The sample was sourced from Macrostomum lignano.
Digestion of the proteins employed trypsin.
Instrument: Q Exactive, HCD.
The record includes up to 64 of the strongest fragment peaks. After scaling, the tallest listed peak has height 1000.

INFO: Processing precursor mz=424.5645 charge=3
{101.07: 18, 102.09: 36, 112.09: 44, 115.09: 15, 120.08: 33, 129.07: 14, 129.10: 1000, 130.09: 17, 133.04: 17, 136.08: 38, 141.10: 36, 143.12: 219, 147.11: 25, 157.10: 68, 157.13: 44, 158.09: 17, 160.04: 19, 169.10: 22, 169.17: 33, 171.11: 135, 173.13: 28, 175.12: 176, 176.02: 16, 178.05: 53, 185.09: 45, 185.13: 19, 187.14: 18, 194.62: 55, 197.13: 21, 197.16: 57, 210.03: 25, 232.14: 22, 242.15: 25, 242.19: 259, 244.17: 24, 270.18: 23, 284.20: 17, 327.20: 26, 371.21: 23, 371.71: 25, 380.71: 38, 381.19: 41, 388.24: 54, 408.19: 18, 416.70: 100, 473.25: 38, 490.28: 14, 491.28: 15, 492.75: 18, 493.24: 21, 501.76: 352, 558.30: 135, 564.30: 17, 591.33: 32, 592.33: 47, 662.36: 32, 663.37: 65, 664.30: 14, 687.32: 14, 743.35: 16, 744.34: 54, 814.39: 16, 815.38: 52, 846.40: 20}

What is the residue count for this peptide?
Peptide length = 12 residues.

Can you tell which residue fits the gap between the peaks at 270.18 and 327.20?
The spacing of 57.02 matches glycine (G), whose residue mass is 57.02.

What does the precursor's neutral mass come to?
With 1.00728 as the proton mass, (m/z − 1.00728) × 3 = 1270.672 Da.

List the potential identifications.
(cam)-VLGLAGSNDGRR
Certainty: probable
Competing matches: none found

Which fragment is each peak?
y1 +R = 175.12, y3 +GR = 388.24, y3 2+ = 194.62, y7 2+ = 381.19, y8 2+ +A = 416.70, y9 2+ +L = 473.25, y10 2+ +G = 501.76, y11 2+ +L = 558.30, b1 +(cam)-V = 157.10, b2 +L = 270.18, b3 +G = 327.20, y1-NH3 = 158.09, y3-NH3 = 371.21, y6-NH3 = 687.32, y7-H2O = 743.35, y7-NH3 = 744.34, y8-H2O = 814.39, y8-NH3 = 815.38, y8-NH3 2+ = 408.19, y10-H2O 2+ = 492.75, y10-NH3 2+ = 493.24, a1 = 129.10, a2 = 242.19, internal AG-CO = 101.07, internal AG = 129.07, internal LG-CO = 143.12, internal LA-CO = 157.13, internal LG = 171.11, internal LA = 185.13, internal GLA = 242.15, internal LGL = 284.20, immonium R-NH3 = 112.09